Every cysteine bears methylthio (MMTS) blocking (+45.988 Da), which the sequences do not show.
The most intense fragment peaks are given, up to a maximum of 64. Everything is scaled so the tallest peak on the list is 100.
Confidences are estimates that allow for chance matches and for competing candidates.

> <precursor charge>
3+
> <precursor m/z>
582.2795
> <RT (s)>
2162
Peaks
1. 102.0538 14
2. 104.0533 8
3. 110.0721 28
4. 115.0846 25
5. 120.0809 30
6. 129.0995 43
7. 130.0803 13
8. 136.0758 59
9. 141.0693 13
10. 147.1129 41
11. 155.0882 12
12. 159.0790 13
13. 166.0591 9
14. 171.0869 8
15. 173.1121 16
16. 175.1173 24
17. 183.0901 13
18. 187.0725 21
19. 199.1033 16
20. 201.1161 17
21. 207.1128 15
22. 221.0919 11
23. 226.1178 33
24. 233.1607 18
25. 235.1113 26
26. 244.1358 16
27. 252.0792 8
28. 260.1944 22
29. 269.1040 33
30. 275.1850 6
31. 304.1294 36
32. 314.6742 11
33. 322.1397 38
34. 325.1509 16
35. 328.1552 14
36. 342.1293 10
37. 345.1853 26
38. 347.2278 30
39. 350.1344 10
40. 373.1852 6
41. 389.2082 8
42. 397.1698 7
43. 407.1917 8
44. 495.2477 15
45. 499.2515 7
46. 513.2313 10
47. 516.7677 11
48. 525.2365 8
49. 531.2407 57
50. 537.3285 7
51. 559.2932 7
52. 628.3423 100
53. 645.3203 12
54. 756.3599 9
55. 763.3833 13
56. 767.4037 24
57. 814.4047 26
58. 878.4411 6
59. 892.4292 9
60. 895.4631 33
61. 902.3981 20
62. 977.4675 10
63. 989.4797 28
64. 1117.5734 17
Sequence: KEASDPQPEDTESALK
Posterior probability: 0.90
Formula: C72H117N19O31
Precursor error: +0.2 ppm
Matched intensity: 18%
Bond coverage: 6 of 15
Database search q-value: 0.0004
Interpreted peaks: 147.11 y1 +K, 260.19 y2 +L, 763.38 y7, 892.43 y8 +E, 989.48 y9 +P, 495.25 y9²⁺, 531.24 b5, 756.36 b7 +PQ, 373.19 y7-H2O²⁺, 513.23 b5-H2O, 102.05 E immonium

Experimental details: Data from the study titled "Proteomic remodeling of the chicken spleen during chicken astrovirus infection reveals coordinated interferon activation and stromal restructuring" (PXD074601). Sample organism: Gallus gallus. Recorded for this sample: strain: specific-pathogen-free White Leghorn; material: spleen; time: 4 days post-infection. The digest was prepared with trypsin. Instrument used: Q Exactive.